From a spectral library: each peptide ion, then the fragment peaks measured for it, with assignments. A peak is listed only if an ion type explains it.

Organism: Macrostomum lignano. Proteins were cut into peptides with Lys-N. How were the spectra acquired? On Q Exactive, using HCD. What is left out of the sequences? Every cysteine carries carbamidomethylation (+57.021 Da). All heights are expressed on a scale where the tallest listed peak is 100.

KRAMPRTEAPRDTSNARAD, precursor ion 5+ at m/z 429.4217
112.087 = 23 imm R-NH3
134.045 = 53 y1+
170.111 = 19 b3-NH3++
205.082 = 21 y2+
268.177 = 32 b2-NH3+
339.214 = 23 b3-NH3+
361.183 = 55 y3+
432.220 = 98 y4+
470.252 = 15 b4-NH3+
470.587 = 27 b12+++
477.251 = 100 b8-NH3++
484.252 = 23 int. PRTE
485.765 = 15 b8++
504.269 = 28 b13+++
512.773 = 21 b9-NH3++
529.236 = 44 y5-NH3+
533.281 = 44 b14+++
543.252 = 20 y10-NH3++
546.264 = 49 y5+
551.766 = 20 y10++
552.940 = 75 y15+++
571.295 = 18 b15+++
Probability: 0.99

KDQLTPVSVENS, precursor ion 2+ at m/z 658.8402
101.072 = 27 imm Q
102.056 = 68 imm E
106.050 = 23 y1+
202.083 = 51 y2-H2O+
203.067 = 100 y2-NH3+
220.093 = 74 y2+
226.119 = 18 b2-H2O+
244.129 = 29 b2+
266.150 = 41 int. PVS-H2O
284.161 = 38 int. PVS
316.150 = 17 int. SVE
331.125 = 20 y3-H2O+
332.109 = 20 y3-NH3+
383.230 = 17 int. PVSV
485.274 = 20 b4+
512.273 = 21 int. PVSVE
568.310 = 58 b5-H2O+
586.321 = 73 b5+
731.358 = 26 y7+
782.443 = 31 b7+
851.464 = 39 b8-H2O+
869.475 = 29 b8+
968.543 = 22 b9+
1097.585 = 19 b10+
Probability: 0.99

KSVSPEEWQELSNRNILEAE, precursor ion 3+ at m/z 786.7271
101.072 = 8 imm Q
102.056 = 33 imm E
130.050 = 27 y1-H2O+
148.061 = 100 y1+
159.092 = 30 imm W
185.092 = 7 int. SP
199.108 = 9 b2-NH3+
200.140 = 5 int. NI-CO
201.087 = 16 y2-H2O+
215.140 = 8 int. EL-CO
216.134 = 7 b2+
219.098 = 77 y2+
227.103 = 12 int. PE
228.135 = 12 int. NI
243.134 = 18 int. EL
315.203 = 6 b3+
330.130 = 9 y3-H2O+
356.145 = 9 int. PEE
384.224 = 13 b4-H2O+
402.236 = 15 b4+
472.228 = 6 b8++
628.332 = 6 b6+
757.376 = 18 b7+
892.934 = 25 b15++
940.963 = 7 b16-NH3++
943.452 = 7 b8+
949.476 = 27 b16++
1006.017 = 13 b17++
1045.529 = 8 y9+
1070.539 = 15 b18++
1200.554 = 5 b10+
Probability: 0.99

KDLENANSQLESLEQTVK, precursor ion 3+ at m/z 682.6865
101.072 = 34 imm Q
102.056 = 31 imm E
129.103 = 62 y1-H2O+
130.087 = 23 y1-NH3+
147.113 = 42 y1+
173.129 = 27 int. SL-CO
184.072 = 9 int. NS-H2O
186.088 = 20 int. NA
198.088 = 9 int. SQ-H2O
201.124 = 24 int. SL
202.083 = 13 int. NS
215.139 = 24 int. LE-CO
216.098 = 32 int. SQ
226.119 = 10 b2-H2O+
240.098 = 10 int. EQ-H2O
242.150 = 12 int. QL
243.134 = 35 int. LE
244.129 = 17 b2+
246.182 = 18 y2+
258.109 = 13 int. EQ
312.155 = 20 int. LES-H2O
330.166 = 14 int. LES
347.229 = 40 y3+
357.214 = 28 b3+
427.704 = 33 b8-H2O++
436.710 = 46 b8++
457.278 = 13 y4-H2O+
458.261 = 19 y4-NH3+
468.246 = 9 b4-H2O+
475.288 = 37 y4+
486.257 = 24 b4+
491.734 = 11 b9-H2O++
492.228 = 11 b9-NH3++
583.272 = 19 b5-NH3+
586.322 = 14 y5-H2O+
600.300 = 24 b5+
604.331 = 63 y5+
654.310 = 13 b6-NH3+
671.338 = 37 b6+
717.417 = 32 y6+
768.354 = 13 b7-NH3+
785.380 = 31 b7+
804.448 = 100 y7+
854.402 = 10 b8-H2O+
872.413 = 17 b8+
915.480 = 24 y8-H2O+
933.490 = 78 y8+
983.448 = 17 b9-NH3+
1000.471 = 45 b9+
1046.575 = 40 y9+
Probability: 0.99